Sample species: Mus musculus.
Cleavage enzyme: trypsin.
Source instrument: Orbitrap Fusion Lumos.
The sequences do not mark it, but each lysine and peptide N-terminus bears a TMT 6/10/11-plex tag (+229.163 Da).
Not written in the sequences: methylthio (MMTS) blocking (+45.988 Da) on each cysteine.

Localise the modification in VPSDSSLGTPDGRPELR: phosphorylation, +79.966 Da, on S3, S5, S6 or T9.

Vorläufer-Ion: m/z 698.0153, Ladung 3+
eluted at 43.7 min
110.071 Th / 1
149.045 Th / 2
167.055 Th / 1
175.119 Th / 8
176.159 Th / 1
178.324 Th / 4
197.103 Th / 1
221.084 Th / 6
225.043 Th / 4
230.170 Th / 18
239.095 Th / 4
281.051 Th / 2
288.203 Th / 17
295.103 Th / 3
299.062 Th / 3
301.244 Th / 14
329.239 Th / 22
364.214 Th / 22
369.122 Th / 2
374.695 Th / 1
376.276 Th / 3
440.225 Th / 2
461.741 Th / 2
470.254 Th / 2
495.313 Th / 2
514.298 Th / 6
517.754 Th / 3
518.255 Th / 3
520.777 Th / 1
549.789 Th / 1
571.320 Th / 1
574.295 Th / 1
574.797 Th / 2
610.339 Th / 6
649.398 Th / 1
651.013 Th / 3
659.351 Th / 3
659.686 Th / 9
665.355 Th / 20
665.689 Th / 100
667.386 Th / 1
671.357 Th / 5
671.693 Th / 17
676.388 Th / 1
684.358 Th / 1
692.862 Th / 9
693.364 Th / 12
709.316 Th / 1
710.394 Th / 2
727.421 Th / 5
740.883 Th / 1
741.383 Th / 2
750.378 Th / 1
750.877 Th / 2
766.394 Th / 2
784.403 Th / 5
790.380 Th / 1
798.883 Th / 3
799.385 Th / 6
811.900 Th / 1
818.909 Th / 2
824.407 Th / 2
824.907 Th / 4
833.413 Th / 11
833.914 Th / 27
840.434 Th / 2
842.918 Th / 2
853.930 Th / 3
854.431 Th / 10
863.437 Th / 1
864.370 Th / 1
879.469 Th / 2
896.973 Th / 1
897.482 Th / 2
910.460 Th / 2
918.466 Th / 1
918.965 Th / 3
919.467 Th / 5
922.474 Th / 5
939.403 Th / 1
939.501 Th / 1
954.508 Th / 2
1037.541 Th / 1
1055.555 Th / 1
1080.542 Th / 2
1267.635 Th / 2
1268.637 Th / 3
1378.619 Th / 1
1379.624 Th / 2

S3 is the modified position, so the peptide reads VPS(+79.97)DSSLGTPDGRPELR. The assignment to S3 agrees with y13^2 at 692.862 and y14^2 at 750.378, while the assignment to S5 does not. Checked against y13^2 at 692.862 and y14^2 at 750.378: S3 fits, no fit for S6. Judged by y9^2 at 520.777, y13^2 at 692.862 and y14^2 at 750.378, the fit is to S3 and not to T9.

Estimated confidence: 99%
Matched peaks: 175.119 -> y1 +R; 288.203 -> y2 +L; 514.298 -> y4 +PE; 727.421 -> y6 +GR; 364.214 -> y6^2; 939.501 -> y8 +PD; 470.254 -> y8^2; 520.777 -> y9^2 +T; 692.862 -> y13^2; 750.378 -> y14^2 +D; 329.239 -> b1 +V; 710.394 -> y6-NH3; 922.474 -> y8-NH3; 461.741 -> y8-NH3^2; 1080.542 -> y10-NH3; 833.413 -> y16-H3PO4^2; 495.313 -> b3-H3PO4; 610.339 -> b4-H3PO4; 784.403 -> b6-H3PO4; 864.370 -> b6-H2O; 897.482 -> b7-H3PO4; 954.508 -> b8-H3PO4; 1055.555 -> b9-H3PO4; 1267.635 -> b11-H3PO4; 740.883 -> b13-H3PO4^2; 853.930 -> b15-H3PO4^2; 301.244 -> a1; 665.355 -> precursor-H3PO4^3; 440.225 -> GRPE internal; 230.170 -> tag ion; 693.364 -> y13^2 iso1; 741.383 -> b13-H3PO4^2 iso1; 750.877 -> y14^2 iso1; 1268.637 -> b11-H3PO4 iso1